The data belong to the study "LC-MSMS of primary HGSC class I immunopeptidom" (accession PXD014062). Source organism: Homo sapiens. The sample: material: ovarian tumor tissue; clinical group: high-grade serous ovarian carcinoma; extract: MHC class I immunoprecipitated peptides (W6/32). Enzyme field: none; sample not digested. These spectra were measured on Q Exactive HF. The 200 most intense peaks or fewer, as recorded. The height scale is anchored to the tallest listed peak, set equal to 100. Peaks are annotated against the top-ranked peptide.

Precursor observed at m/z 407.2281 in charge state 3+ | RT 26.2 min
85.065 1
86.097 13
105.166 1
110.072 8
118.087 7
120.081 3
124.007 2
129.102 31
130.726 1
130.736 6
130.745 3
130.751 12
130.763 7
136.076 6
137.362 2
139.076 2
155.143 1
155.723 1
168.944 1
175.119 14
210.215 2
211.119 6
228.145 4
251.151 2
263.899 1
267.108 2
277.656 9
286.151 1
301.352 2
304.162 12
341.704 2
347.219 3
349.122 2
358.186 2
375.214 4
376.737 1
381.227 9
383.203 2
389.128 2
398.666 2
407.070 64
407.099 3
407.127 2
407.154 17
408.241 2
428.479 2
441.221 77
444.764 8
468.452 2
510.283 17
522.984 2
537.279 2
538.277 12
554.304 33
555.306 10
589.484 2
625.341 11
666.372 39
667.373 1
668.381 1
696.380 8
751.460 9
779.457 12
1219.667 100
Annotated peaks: 1219.667 [prec], 441.221 [y3], 666.372 [b5], 554.304 [y4], 510.283 [a4], 175.119 [y1], 86.097 [immonium L/I], 304.162 [y2], 538.277 [b4], 779.457 [b6], 555.306 [y4 13C], 751.460 [a6], 381.227 [b6-18^2], 277.656 [y4^2], 110.072 [immonium H], 136.076 [immonium Y], 211.119 [b2-17], 228.145 [b2], 375.214 [b3], 120.081 [immonium F], 347.219 [a3], 537.279 [y4-17], 267.108 [internal-HE], 358.186 [b3-17], 341.704 [y5^2], 251.151 [internal-LH], 286.151 [y2-18], 667.373 [b5 13C]
Proposed peptides:
  ARFYKLHER | 99%
Chemical formula: C56H86N18O13 | Calculated monoisotopic mass: 1218.6622 Da | Precursor error: +0.2 ppm | Explained intensity: 66% | Residues the ladder does not order: A1-R2